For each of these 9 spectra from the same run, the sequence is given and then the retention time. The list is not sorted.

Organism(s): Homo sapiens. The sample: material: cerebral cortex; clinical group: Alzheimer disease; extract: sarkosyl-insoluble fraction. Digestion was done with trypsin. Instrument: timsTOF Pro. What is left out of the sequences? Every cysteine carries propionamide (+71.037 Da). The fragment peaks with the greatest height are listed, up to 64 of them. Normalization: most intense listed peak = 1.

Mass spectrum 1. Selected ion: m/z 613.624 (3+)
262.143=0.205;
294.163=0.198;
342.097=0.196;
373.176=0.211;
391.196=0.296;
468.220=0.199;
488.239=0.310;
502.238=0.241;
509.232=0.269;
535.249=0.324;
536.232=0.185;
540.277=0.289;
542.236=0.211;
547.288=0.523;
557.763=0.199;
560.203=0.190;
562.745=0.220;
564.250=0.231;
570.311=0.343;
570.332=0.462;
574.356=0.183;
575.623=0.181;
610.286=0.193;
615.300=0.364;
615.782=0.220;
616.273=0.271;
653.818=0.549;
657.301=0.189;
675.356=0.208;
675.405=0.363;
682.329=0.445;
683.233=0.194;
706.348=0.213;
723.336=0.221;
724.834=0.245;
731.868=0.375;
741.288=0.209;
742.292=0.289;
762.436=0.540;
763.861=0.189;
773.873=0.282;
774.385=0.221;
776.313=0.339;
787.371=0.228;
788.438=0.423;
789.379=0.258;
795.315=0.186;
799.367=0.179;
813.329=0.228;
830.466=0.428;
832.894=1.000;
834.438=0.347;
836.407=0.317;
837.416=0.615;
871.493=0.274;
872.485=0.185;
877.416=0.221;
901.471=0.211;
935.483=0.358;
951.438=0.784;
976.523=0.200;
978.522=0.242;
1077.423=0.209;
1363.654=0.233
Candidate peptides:
1. SSSDVGHDEYSTQSLVK: 0.99
Peak identities:
y5 574.356
y11^2 653.818
y6 675.405
y12^2 682.329
y13^2 731.868
y7 762.436
y14^2 789.379
y15^2 832.894
b10 1077.423
y12 1363.654
Recorded at 31.7 min

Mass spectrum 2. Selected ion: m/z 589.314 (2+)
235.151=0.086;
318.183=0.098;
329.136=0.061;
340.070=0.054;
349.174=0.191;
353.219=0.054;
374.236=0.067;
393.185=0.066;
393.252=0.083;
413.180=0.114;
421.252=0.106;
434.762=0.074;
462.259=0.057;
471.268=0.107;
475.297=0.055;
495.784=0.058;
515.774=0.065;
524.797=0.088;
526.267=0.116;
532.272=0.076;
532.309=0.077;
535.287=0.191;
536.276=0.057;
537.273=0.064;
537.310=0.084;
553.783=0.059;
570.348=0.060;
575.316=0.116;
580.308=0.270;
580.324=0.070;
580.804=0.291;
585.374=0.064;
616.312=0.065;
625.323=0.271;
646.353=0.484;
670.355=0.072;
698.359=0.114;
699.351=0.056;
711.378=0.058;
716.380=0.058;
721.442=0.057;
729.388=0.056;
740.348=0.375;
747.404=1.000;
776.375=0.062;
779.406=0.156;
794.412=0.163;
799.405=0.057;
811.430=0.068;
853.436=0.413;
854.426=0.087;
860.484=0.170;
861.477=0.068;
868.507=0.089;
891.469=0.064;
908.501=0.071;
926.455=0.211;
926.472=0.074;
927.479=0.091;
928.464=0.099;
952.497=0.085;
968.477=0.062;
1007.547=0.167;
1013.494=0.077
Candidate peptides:
1. QPVIDYIDSK: 0.99
Peak identities:
y3 349.174
b4-NH3 421.252
y4 462.259
b5-H2O 535.287
b5-NH3 536.276
precursor-H2O^2 580.308
precursor-NH3^2 580.804
y5 625.323
b6-H2O 698.359
y6 740.348
y7 853.436
b8-H2O 926.472
y8 952.497
b9-H2O 1013.494
Recorded at 48.6 min

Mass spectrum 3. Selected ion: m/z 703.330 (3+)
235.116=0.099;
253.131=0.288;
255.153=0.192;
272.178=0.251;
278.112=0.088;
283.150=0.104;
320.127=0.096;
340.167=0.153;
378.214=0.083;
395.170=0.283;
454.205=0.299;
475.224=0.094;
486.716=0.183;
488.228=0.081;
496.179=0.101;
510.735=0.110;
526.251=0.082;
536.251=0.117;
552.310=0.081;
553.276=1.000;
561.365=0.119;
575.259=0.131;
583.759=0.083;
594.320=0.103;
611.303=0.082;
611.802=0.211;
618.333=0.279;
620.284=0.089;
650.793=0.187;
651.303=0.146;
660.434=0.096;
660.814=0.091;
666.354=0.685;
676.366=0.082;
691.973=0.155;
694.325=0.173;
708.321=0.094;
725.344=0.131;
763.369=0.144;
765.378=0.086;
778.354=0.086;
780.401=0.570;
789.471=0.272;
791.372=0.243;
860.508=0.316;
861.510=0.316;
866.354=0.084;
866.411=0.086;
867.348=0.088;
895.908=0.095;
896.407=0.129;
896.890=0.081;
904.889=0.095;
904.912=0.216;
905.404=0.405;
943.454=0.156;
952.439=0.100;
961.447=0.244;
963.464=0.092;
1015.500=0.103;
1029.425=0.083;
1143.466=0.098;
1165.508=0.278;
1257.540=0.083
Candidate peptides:
1. WIQEHPECAYNLVNSPH: 0.99
Peak identities:
y2 253.131
a2 272.178
int. YN 278.112
y3 340.167
int. QEH 395.170
y4 454.205
y5-NH3 536.251
y5 553.276
y11-NH3^2 650.793
y6 666.354
b5 694.325
y7-NH3 763.369
b12^2 778.354
y7 780.401
b6 791.372
y15-H2O^2 895.908
y15-NH3^2 896.407
y15^2 904.912
y8 943.454
y16-H2O^2 952.439
y16^2 961.447
b9 1165.508
Recorded at 54.2 min

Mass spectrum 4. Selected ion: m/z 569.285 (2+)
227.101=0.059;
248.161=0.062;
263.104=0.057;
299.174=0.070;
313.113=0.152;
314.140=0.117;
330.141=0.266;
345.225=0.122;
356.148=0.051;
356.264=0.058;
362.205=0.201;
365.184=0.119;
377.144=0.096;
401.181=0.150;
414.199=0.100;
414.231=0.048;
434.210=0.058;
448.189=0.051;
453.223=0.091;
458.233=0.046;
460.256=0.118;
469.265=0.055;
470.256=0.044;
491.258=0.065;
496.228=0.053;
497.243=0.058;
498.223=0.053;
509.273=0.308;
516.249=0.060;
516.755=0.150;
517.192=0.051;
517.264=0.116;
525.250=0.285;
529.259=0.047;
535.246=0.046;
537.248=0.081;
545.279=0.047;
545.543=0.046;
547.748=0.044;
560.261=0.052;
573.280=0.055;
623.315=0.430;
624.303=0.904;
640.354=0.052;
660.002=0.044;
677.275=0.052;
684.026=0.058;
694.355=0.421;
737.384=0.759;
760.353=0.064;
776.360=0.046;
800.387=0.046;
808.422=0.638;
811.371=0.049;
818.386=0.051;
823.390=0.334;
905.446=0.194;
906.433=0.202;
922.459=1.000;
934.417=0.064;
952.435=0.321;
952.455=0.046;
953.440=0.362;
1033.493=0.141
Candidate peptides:
1. SQNALDFNTK: 0.99
Peak identities:
y2 248.161
int. DF 263.104
int. NAL 299.174
b3-NH3 313.113
b3 330.141
y3 362.205
int. DFN 377.144
b4 401.181
int. NALD 414.199
y8-NH3^2 453.223
y4-H2O 491.258
y4 509.273
y9-H2O^2 516.755
y5 624.303
y6 737.384
b7 776.360
y7 808.422
y8-NH3 905.446
y8 922.459
y9-NH3 1033.493
Recorded at 29.8 min

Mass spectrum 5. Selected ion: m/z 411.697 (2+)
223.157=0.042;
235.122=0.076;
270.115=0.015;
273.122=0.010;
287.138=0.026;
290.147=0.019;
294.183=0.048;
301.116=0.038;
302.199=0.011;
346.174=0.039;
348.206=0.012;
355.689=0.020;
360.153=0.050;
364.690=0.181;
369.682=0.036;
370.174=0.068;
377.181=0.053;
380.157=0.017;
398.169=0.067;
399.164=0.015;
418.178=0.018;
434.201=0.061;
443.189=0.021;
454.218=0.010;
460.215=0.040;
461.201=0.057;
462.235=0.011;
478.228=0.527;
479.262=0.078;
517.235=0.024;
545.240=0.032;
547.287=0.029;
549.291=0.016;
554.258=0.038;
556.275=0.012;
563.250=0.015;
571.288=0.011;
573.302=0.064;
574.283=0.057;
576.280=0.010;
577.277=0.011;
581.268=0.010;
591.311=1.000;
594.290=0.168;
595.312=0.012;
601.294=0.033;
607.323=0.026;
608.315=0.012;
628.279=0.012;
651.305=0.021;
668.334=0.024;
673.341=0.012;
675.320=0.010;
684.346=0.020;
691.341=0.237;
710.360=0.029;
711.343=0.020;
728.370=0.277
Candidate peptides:
1. MPDGQFK: 0.95
Peak identities:
y2 294.183
y6^2 346.174
y4-NH3 462.235
y4 479.262
y5-H2O 576.280
y5 594.290
y6 691.341
Recorded at 18.2 min

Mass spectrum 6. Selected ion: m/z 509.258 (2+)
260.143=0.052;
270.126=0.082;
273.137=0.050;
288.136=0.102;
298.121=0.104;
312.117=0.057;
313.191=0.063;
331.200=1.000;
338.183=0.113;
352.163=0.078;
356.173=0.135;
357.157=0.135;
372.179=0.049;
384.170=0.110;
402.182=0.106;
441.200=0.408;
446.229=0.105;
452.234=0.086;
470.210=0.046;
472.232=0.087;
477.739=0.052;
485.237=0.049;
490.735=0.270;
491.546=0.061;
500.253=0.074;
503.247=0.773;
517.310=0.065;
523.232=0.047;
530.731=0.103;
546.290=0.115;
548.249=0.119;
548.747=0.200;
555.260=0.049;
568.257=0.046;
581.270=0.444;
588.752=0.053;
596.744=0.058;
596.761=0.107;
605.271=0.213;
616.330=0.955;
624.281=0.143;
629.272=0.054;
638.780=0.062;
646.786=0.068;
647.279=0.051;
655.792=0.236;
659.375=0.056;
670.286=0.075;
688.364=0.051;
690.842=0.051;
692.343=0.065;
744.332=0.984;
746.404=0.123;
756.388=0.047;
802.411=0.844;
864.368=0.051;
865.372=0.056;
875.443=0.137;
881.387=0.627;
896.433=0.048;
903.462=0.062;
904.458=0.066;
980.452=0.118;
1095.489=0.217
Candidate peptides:
1. NTWLGDPSK: 0.99
Peak identities:
y3-H2O 313.191
y3 331.200
b3-H2O 384.170
b3 402.182
y4 446.229
y8^2 452.234
y5-H2O 485.237
precursor-H2O^2 500.253
y5 503.247
b5-NH3 555.260
y6 616.330
b6-NH3 670.286
y7 802.411
y8 903.462
y8 M+1 904.458
Recorded at 31.6 min

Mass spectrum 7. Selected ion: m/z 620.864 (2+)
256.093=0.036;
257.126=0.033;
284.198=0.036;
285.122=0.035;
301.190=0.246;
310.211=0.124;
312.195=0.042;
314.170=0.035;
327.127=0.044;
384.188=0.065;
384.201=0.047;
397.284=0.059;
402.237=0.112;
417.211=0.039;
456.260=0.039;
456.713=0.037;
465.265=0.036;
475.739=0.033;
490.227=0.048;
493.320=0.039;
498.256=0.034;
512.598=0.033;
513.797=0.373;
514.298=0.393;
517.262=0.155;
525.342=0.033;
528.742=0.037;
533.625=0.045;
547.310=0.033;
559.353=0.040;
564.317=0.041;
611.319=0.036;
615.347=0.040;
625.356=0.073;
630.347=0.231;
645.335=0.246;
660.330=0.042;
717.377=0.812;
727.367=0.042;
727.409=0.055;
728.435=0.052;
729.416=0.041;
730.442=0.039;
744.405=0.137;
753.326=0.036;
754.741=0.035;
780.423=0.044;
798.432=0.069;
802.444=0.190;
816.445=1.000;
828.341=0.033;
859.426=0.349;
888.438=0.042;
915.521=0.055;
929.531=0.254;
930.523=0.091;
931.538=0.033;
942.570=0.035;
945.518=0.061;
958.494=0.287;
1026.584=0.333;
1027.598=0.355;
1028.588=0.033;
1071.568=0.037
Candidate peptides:
1. LTPLVSLDTPGK: 0.99
Peak identities:
a3 284.198
y3 301.190
int. PLV 310.211
b3 312.195
y4 402.237
y9-H2O^2 456.260
y9^2 465.265
y10^2 513.797
y10^2 M+1 514.298
y5 517.262
y11^2 564.317
int. PLVSLD 625.356
y6 630.347
y7 717.377
y8-H2O 798.432
y8 816.445
y9 929.531
y10 1026.584
Recorded at 58.8 min

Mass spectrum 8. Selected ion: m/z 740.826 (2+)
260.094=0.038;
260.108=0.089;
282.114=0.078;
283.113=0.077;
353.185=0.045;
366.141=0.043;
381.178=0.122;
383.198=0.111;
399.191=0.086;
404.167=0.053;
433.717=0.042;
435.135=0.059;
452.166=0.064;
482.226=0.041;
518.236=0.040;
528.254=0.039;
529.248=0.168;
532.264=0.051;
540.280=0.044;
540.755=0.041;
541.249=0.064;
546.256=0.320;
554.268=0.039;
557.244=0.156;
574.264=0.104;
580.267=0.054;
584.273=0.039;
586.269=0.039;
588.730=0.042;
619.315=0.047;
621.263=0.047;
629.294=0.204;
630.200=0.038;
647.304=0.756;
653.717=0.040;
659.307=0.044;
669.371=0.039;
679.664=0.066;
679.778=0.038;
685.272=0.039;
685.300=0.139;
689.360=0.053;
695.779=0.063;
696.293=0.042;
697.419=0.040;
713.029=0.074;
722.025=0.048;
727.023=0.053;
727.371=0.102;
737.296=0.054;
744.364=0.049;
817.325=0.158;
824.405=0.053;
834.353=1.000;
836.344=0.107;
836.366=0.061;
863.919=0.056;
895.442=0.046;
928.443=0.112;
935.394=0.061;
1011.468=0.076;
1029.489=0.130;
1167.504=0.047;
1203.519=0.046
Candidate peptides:
1. DPSVFTPPSTCQM: 0.99
Peak identities:
y2-H2O 260.108
b3-H2O 282.114
b4-H2O 381.178
b4 399.191
y3-NH3 435.135
y3 452.166
b5-H2O 528.254
b5 546.256
int. PPSTC 557.244
b6-H2O 629.294
b6 647.304
int. PPSTCQ 685.300
y6 737.296
b7 744.364
y7-NH3 817.325
y7 834.353
b9 928.443
y8 935.394
b10-H2O 1011.468
b10 1029.489
b11 1203.519
Recorded at 69.1 min

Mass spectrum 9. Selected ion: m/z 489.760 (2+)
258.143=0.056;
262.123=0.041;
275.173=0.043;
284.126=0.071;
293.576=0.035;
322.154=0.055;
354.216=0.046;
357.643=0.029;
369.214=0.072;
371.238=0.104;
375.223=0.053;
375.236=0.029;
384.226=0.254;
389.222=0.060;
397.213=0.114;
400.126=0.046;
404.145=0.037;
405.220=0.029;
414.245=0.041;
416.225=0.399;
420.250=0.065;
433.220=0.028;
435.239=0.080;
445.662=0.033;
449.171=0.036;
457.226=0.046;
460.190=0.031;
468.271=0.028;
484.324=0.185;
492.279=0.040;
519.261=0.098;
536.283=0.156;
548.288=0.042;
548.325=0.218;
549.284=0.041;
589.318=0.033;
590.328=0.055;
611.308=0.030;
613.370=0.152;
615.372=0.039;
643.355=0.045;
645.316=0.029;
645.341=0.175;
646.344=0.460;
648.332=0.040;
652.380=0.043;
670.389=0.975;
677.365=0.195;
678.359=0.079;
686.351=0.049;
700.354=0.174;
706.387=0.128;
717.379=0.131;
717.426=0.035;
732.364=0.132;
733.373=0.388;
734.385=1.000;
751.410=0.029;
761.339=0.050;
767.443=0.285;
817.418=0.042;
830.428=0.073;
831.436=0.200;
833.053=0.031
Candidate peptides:
1. FPGELLM(+15.99)R: 0.98
Peak identities:
int. PGE 284.126
y2 322.154
y3-CH4SO 371.238
y7-CH4SO^2 384.226
y7^2 416.225
y3 435.239
y4-CH4SO 484.324
y4 548.325
y5-CH4SO 613.370
y6-CH4SO 670.389
y5 677.365
y6 734.385
y7-CH4SO 767.443
y7 831.436
Recorded at 47.9 min